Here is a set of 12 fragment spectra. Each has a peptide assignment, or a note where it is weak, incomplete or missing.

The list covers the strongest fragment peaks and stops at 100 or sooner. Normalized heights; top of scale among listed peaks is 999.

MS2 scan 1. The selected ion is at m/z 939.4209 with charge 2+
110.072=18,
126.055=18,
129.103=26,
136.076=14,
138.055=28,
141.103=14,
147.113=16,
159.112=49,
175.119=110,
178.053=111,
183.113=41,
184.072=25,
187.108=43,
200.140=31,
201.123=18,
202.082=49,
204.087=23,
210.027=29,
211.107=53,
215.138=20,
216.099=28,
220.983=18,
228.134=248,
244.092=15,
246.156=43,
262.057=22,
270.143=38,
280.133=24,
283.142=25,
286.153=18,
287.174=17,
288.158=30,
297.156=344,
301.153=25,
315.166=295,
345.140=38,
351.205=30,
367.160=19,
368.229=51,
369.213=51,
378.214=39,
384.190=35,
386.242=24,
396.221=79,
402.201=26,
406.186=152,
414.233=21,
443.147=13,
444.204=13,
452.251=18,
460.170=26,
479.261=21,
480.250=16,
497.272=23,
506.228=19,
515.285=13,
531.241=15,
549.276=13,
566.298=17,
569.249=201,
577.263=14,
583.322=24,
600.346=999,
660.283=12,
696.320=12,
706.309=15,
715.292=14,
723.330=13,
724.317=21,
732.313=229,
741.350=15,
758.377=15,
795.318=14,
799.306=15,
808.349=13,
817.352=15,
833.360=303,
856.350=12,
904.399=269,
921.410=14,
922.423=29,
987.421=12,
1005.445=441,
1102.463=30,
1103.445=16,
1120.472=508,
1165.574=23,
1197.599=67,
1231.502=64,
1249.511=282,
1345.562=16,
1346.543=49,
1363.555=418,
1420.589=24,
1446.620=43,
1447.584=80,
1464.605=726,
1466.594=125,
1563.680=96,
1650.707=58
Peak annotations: 136.076 (immonium Y); 175.119 (y1); 183.113 (internal SL-H2O); 184.072 (internal NS-H2O); 200.140 (a2); 201.123 (internal SL); 202.082 (internal NS); 211.107 (b2-NH3); 216.099 (internal SQ); 228.134 (b2); 244.092 (internal QD); 246.156 (y2); 270.143 (internal SLS-H2O); 287.174 (a3); 288.158 (internal SLS); 297.156 (b3-H2O); 315.166 (b3); 402.201 (internal NSLS); 406.186 (y3); 460.170 (internal QDDT); 497.272 (b5-H2O); 515.285 (b5); 569.249 (y4); 715.292 (y5-NH3); 732.313 (y5); 833.360 (y6); 904.399 (y7); 1005.445 (y8); 1102.463 (y9-H2O); 1103.445 (y9-NH3); 1120.472 (y9); 1346.543 (y11-NH3); 1363.555 (y11); 1563.680 (y13); 1650.707 (y14)
Candidate sequences:
1) LNSLSQDDTATYYC[Carbamidomethyl]AR	more likely than not

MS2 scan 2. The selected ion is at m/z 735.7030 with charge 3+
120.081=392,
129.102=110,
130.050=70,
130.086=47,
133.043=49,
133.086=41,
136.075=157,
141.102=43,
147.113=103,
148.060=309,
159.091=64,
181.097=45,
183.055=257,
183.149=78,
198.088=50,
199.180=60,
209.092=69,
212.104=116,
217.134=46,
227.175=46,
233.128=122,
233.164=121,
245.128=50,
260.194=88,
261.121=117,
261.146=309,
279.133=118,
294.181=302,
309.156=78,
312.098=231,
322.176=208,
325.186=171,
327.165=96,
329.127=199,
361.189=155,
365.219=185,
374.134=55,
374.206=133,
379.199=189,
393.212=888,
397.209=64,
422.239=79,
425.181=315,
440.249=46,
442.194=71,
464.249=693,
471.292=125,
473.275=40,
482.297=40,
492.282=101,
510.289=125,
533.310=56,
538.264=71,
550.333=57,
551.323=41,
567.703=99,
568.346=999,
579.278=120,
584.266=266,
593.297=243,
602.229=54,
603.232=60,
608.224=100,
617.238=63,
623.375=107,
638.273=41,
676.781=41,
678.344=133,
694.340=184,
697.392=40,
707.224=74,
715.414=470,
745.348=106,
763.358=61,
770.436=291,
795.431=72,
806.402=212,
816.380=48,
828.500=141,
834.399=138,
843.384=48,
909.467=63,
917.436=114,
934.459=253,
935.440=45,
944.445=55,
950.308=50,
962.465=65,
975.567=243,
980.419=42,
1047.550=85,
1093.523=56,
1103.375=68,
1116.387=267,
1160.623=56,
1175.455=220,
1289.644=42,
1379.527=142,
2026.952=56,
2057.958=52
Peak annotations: 130.050 (y1-H2O); 148.060 (y1); 181.097 (a2); 209.092 (b2); 261.146 (y2); 294.181 (a3); 322.176 (b3); 325.186 (internal PIN); 365.219 (a4); 393.212 (b4); 397.209 (internal PPTT); 464.249 (b5); 510.289 (internal PPTTI); 584.266 (internal PINSGD); 593.297 (b6); 623.375 (internal PPTTIL); 694.340 (b7); 763.358 (b8-H2O); 770.436 (y7); 834.399 (b9-H2O)
Candidate sequences:
1) [Gln->pyro-Glu]-QPIAAETSAPINSGDPPTTILE	highly likely
PTMs: cyclisation to pyroglutamate on the N-terminus; Share of listed intensity explained: 34%

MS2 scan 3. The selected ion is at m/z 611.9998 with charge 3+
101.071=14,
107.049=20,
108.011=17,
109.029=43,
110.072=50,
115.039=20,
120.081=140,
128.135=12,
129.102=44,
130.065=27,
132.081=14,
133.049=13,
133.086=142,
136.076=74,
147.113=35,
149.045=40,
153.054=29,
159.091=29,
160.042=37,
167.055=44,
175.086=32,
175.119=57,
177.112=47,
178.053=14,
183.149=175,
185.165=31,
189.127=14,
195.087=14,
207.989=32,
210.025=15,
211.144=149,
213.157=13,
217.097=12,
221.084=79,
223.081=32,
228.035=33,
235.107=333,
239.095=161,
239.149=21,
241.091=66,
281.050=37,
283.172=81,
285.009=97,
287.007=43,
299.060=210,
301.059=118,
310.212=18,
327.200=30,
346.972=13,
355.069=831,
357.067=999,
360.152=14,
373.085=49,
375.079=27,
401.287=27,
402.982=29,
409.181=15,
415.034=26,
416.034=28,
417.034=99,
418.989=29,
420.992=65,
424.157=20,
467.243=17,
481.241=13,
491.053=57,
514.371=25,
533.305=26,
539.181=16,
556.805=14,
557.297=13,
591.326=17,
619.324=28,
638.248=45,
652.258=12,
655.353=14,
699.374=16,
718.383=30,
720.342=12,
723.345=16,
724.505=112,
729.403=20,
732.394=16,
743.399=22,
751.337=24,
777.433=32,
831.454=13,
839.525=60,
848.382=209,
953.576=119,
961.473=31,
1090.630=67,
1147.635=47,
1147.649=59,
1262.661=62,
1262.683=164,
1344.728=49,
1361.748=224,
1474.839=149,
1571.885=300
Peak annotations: 110.072 (immonium H); 120.081 (immonium F); 175.119 (y1); 235.107 (a2); 310.212 (internal PLV); 360.152 (b3); 401.287 (y3); 409.181 (internal VDGH); 424.157 (internal DGHN); 514.371 (y4); 724.505 (y6); 729.403 (y13-NH3++); 777.433 (y14-H2O++); 839.525 (y7); 953.576 (y8); 1090.630 (y9); 1147.649 (y10); 1262.683 (y11); 1344.728 (y12-NH3); 1361.748 (y12); 1474.839 (y13); 1571.885 (y14)
Candidate sequences:
1) DFPLVDGHNDLPLLLR	almost certain
PTMs: none; Share of listed intensity explained: 28%

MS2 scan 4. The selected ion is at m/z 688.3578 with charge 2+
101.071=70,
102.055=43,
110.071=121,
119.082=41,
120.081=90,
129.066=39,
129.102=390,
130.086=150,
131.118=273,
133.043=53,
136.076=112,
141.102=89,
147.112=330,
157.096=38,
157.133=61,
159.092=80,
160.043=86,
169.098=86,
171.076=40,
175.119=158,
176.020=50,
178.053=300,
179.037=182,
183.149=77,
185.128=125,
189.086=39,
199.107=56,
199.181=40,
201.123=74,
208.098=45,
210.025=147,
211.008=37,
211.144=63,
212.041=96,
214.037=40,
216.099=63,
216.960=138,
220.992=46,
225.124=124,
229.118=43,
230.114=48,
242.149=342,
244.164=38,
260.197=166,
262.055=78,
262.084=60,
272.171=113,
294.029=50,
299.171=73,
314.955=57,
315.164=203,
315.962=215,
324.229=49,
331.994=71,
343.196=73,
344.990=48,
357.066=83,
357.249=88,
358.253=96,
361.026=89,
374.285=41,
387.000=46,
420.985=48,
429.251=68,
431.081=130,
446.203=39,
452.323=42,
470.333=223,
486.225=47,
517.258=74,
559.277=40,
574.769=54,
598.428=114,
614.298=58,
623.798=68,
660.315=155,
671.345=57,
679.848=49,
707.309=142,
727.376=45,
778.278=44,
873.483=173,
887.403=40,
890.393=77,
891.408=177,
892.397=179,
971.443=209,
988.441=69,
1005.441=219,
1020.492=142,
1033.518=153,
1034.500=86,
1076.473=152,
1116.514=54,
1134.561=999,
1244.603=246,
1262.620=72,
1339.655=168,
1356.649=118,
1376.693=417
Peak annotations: 101.071 (immonium Q); 129.102 (y1-H2O); 130.086 (y1-NH3); 133.043 (immonium C(cam)); 147.112 (y1); 225.124 (b2-NH3); 242.149 (b2); 260.197 (y2); 324.229 (internal PLL); 343.196 (b3); 452.323 (y4-H2O); 470.333 (y4); 517.258 (y8++); 598.428 (y5); 679.848 (prec-NH3++); 778.278 (b6); 873.483 (y7); 1033.518 (y8); 1116.514 (b9); 1134.561 (y9); 1244.603 (y10-H2O); 1262.620 (y10)
Candidate sequences:
1) LQTC[Carbamidomethyl]C[Carbamidomethyl]DKPLLK	almost certain
PTMs: carbamidomethylation on C4 and carbamidomethylation on C5; Share of listed intensity explained: 35%

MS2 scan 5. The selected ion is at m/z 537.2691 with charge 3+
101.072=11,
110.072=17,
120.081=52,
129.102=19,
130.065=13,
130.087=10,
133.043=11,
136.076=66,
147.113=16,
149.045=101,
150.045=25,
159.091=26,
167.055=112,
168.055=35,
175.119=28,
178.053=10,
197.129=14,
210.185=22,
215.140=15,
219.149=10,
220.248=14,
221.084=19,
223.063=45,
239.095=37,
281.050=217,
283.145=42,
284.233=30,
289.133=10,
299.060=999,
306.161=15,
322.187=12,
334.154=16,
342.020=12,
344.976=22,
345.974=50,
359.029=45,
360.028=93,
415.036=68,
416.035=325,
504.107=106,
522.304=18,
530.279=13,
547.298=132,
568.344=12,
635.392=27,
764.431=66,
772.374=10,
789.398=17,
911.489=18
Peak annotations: 101.072 (immonium Q); 120.081 (immonium F); 133.043 (immonium C(cam)); 159.091 (immonium W); 175.119 (y1); 306.161 (a2); 322.187 (y2); 334.154 (b2); 530.279 (b4-H2O); 547.298 (y4); 772.374 (y6-NH3); 789.398 (y6)
Candidate sequences:
1) WFLTC[Carbamidomethyl]INQPQFR	highly likely
PTMs: carbamidomethylation on C5; Share of listed intensity explained: 11%

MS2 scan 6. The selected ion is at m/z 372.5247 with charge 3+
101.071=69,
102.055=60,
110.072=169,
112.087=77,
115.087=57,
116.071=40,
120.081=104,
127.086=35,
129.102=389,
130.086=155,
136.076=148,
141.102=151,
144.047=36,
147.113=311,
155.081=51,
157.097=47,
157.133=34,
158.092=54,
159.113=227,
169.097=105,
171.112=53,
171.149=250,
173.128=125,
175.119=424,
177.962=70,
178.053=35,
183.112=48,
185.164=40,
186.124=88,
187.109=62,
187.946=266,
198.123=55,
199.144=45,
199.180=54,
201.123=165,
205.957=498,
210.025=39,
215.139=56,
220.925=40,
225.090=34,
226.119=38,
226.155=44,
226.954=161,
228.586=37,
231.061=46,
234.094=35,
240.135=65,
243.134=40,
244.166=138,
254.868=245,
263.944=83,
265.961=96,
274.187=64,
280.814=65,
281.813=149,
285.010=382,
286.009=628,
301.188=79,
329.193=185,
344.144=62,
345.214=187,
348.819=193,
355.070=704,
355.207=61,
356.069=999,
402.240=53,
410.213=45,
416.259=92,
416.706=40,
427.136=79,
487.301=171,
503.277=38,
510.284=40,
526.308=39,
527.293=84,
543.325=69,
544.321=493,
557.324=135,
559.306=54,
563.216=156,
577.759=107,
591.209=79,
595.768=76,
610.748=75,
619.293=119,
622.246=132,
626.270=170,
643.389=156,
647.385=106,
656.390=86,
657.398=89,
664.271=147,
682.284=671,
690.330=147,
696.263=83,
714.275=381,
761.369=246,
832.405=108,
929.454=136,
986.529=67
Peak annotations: 110.072 (immonium H); 112.087 (immonium R-NH3); 136.076 (immonium Y); 158.092 (y1-NH3); 159.113 (a2); 169.097 (b2-H2O); 175.119 (y1); 187.109 (b2); 416.706 (y8++); 619.293 (y5); 690.330 (y6); 761.369 (y7); 832.405 (y8); 929.454 (y9)
Candidate sequences:
1) VSPAAAGYHSR	highly likely
PTMs: none; Share of listed intensity explained: 14%

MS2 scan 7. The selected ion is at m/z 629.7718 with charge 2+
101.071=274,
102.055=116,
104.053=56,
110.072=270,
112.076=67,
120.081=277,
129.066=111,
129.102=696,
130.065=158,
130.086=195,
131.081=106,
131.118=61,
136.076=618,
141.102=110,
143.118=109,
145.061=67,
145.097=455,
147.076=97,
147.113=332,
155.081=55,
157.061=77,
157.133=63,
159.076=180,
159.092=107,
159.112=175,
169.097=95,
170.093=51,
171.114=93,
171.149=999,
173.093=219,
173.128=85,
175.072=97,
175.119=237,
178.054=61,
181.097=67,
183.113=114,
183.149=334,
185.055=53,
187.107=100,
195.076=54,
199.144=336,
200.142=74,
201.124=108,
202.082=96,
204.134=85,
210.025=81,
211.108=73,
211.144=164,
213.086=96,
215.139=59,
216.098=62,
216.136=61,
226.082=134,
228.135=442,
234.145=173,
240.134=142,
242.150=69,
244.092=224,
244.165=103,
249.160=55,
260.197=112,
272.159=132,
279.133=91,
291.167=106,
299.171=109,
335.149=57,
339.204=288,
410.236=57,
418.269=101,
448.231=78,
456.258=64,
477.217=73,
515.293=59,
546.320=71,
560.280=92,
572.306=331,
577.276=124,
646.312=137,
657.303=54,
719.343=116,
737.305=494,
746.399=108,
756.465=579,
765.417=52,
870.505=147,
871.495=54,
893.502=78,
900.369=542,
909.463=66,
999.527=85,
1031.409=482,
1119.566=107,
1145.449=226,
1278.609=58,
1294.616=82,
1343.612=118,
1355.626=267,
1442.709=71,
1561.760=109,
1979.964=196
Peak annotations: 102.055 (immonium E); 104.053 (immonium M); 136.076 (immonium Y); 175.119 (y1); 200.142 (a2); 211.108 (b2-NH3); 228.135 (b2); 335.149 (y2); 448.231 (y3); 577.276 (y4); 737.305 (y5); 900.369 (y6); 1031.409 (y7); 1145.449 (y8)
Candidate sequences:
1) INMYC[Carbamidomethyl]ELC[Carbamidomethyl]R	almost certain
PTMs: carbamidomethylation on C5 and carbamidomethylation on C8; Share of listed intensity explained: 22%

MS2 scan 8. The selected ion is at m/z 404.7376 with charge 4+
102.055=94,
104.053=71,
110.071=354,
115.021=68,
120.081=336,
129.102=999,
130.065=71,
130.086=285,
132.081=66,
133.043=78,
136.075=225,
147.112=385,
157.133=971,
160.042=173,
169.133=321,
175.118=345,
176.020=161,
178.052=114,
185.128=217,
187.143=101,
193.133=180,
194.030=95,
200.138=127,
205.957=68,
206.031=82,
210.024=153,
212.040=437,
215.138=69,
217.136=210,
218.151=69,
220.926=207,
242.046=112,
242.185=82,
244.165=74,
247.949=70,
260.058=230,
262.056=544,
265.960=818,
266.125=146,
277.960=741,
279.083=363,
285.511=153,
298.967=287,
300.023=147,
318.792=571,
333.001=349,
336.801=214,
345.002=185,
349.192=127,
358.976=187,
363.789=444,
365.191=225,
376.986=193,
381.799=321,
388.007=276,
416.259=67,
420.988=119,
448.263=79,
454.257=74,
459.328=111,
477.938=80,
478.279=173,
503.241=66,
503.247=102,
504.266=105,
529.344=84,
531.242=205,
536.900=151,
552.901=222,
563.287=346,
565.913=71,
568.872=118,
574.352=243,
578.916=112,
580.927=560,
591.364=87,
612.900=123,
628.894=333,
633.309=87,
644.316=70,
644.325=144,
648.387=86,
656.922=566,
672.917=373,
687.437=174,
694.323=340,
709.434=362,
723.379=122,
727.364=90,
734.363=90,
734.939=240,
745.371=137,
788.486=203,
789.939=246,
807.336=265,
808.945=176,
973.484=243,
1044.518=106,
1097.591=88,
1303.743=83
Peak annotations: 110.071 (immonium H); 129.102 (y1-H2O); 130.086 (y1-NH3); 147.112 (y1); 157.133 (a2); 185.128 (b2); 454.257 (y12+++); 459.328 (y4); 477.938 (y13+++); 574.352 (y5); 687.437 (y6); 788.486 (y7); 1303.743 (y11)
Candidate sequences:
1) AIAGHQHLTLDALKK	highly likely
PTMs: none; Share of listed intensity explained: 19%

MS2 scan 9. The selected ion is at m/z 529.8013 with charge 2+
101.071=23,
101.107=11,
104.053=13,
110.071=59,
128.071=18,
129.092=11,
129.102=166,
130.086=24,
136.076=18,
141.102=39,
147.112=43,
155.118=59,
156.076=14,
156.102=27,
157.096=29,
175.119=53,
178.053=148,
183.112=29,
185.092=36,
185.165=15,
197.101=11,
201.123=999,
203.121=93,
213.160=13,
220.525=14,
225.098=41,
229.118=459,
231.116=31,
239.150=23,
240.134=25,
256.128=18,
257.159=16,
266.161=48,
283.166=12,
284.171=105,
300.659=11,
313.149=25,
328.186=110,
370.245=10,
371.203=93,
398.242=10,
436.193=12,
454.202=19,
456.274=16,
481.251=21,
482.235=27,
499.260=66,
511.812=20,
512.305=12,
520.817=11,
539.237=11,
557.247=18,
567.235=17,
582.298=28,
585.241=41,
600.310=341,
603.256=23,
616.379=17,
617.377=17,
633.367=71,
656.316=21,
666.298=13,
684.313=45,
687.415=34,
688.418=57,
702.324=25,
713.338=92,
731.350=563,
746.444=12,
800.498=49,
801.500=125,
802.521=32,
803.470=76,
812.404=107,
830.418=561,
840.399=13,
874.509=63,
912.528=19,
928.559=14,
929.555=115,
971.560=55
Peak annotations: 101.107 (immonium K); 157.096 (a2); 175.119 (y1); 185.092 (b2); 256.128 (b3); 313.149 (b4); 633.367 (y6); 746.444 (y7); 803.470 (y8); 874.509 (y9); 971.560 (y10)
Candidate sequences:
1) SPAGLGSVSKR	highly likely
PTMs: none; Share of listed intensity explained: 8%

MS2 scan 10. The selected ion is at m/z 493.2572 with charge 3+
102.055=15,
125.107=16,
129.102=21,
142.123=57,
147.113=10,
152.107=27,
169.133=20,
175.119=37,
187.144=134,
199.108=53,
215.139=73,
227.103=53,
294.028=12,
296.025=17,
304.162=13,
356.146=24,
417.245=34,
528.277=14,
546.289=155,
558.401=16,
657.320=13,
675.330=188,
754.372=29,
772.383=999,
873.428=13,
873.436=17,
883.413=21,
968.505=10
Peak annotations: 102.055 (immonium E); 129.102 (y1-H2O); 147.113 (y1); 558.401 (y5); 657.320 (b12-H2O++)
Candidate sequences:
1) VNM[Oxidation]TAEEEGLLKK	about even

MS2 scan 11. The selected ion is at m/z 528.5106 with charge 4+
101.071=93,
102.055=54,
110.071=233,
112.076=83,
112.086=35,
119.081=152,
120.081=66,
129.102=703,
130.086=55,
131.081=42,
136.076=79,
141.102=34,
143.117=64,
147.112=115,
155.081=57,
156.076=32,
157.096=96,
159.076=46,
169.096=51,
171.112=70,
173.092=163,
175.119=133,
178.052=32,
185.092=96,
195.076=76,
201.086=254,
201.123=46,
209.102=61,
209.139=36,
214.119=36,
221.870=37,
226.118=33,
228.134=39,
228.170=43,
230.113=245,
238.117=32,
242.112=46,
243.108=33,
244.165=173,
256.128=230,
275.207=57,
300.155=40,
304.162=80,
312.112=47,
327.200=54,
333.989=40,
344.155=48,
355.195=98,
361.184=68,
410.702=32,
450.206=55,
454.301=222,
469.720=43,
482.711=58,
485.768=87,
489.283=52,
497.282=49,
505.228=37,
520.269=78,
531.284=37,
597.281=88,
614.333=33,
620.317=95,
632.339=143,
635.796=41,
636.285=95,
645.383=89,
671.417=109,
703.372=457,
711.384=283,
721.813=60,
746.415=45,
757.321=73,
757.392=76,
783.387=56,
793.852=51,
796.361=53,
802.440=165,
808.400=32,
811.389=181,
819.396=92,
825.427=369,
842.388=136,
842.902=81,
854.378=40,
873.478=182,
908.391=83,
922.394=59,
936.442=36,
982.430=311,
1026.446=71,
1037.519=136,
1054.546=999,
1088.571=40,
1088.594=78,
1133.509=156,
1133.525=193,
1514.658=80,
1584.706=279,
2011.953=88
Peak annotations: 102.055 (immonium E); 110.071 (immonium H); 112.086 (immonium R-NH3); 141.102 (b3-H2O++); 175.119 (y1); 228.170 (b2); 304.162 (y2); 344.155 (y3-NH3); 355.195 (b8-NH3++); 361.184 (y3); 410.702 (y7++); 489.283 (y4); 505.228 (y14+++); 620.317 (y5); 635.796 (y11++); 721.813 (y13++); 842.388 (y16++); 1133.525 (y10); 1584.706 (y15); 2011.953 (y19)
Candidate sequences:
1) VKAEVAAGDHPTDAEMKGER	almost certain
PTMs: none; Share of listed intensity explained: 17%

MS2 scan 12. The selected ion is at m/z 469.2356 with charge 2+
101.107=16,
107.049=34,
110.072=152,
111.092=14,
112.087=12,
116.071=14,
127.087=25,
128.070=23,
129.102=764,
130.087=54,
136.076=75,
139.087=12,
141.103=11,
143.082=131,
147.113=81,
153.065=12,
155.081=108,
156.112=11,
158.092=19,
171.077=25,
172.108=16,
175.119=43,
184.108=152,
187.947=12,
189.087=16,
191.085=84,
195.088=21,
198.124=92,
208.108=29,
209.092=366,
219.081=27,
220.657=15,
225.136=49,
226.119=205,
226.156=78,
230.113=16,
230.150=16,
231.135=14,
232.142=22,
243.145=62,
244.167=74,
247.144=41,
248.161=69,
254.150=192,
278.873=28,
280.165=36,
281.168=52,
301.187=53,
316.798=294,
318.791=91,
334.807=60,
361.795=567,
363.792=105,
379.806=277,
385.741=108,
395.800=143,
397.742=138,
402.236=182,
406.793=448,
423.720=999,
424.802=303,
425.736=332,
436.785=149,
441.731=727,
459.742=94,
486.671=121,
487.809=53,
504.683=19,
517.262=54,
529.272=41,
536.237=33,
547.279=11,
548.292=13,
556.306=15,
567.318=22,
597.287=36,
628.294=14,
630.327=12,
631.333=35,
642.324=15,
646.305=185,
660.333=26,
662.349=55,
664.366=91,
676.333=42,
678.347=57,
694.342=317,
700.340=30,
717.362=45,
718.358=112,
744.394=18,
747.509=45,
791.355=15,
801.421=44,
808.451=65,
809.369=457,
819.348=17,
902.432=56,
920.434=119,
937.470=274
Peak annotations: 101.107 (a1); 129.102 (y1-H2O); 130.087 (y1-NH3); 136.076 (immonium Y); 147.113 (y1); 226.156 (y2-H2O); 244.167 (y2); 301.187 (y3); 402.236 (y4); 517.262 (y5); 536.237 (b4); 628.294 (y6-H2O); 646.305 (y6); 791.355 (b7); 809.369 (y7); 937.470 (prec)
Candidate sequences:
1) KYEDTGPK	highly likely
PTMs: none; Share of listed intensity explained: 22%

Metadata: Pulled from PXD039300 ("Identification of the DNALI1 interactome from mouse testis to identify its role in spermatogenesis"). The sample comes from Mus musculus. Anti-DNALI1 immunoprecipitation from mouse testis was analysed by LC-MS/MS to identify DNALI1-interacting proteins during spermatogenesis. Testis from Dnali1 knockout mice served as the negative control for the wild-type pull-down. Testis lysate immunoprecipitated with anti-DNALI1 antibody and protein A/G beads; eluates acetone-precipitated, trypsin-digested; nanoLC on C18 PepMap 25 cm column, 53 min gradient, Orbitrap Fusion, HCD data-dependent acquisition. Enzymatic digestion was performed using trypsin. Charge deconvolution was applied to those fragments whose charge was readable.